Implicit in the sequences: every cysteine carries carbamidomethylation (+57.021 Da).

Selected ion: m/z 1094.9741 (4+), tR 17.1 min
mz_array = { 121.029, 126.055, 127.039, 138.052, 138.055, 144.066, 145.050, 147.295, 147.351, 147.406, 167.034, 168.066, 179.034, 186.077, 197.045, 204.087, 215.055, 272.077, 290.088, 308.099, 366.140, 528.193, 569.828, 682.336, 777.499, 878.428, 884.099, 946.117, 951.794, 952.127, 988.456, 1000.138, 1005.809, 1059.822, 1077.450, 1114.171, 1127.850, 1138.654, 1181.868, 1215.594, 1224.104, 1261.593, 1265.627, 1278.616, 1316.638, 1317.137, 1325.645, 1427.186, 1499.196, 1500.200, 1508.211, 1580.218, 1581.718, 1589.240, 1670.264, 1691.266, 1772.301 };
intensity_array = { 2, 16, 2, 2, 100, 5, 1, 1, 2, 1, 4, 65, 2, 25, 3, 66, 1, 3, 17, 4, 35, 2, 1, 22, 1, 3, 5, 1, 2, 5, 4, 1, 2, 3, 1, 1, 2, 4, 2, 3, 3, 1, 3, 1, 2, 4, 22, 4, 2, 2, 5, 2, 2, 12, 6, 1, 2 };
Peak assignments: none
Proposed peptide: none found
Neutral mass: 4375.867 Da

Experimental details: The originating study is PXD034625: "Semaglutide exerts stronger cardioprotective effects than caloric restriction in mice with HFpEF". Source organism: Mus musculus. Proteins from plasma digested with trypsin, peptides fractionated offline (Dionex Ultimate 3000), separated by Easy-nLC 1200 and measured on Orbitrap Exploris 480 or Q Exactive HF; DDA library runs, DIA for samples. The peptides come from proteins digested with trypsin. Ion dissociation was performed by HCD.